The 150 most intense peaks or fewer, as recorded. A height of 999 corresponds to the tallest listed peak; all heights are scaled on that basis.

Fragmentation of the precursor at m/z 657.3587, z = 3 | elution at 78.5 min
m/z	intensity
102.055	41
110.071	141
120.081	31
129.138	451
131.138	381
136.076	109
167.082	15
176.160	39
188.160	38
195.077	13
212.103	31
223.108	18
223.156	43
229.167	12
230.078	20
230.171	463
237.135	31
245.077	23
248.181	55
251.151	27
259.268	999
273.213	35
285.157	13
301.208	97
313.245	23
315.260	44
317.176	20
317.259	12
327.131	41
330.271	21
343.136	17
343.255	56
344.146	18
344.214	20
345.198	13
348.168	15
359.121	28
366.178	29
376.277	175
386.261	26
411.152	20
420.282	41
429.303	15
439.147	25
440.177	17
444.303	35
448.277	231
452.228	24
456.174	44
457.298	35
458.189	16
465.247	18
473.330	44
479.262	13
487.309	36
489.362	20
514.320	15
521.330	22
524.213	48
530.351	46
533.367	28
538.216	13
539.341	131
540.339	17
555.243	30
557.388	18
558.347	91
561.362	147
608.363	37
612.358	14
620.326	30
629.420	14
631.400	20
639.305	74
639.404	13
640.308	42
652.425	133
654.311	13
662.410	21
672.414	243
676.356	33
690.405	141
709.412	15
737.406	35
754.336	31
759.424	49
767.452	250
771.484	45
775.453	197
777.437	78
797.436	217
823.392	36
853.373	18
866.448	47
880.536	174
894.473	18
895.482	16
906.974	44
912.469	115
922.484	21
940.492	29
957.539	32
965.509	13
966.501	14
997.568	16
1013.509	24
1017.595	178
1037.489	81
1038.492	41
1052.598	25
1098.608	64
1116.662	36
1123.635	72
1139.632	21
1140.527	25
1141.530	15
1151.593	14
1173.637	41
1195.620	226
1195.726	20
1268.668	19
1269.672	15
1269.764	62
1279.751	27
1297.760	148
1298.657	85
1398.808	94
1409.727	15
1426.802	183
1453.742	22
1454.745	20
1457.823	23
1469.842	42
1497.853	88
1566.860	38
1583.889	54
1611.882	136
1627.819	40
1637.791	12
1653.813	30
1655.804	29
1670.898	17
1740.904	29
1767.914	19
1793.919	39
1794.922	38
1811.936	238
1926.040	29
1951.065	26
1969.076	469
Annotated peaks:
whole tag	230.17
reporter	129.14
reporter	131.14
b4	672.41
b8	1195.62
y6	775.45
y1	376.28
y7	912.47
y10	1298.66
b1	343.26
y3	530.35
b5	771.48
a1	315.26
y2	473.33
y13	1627.82
b2	444.30
y8	1013.51
y4	631.40
b3	557.39
Candidate: [TMT6plex]-LTLDVWTDGSTGPK[TMT6plex] with a sodium ion in place of a proton (+21.982 Da); the site is not settled
Conf.: highly likely, 90%
Alternative assignments: none
Taxon: Bacillus subtilis | Observed mass: 1969.054 Da

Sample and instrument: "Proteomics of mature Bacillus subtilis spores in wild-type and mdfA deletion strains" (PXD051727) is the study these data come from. Sampled organism(s): Bacillus subtilis PY79. Sample details: strain: PY79; material: mature spores; extract: high pH reversed-phase peptide fraction; fraction: 5. Protein cleavage by trypsin. Instrument of acquisition: Orbitrap Fusion.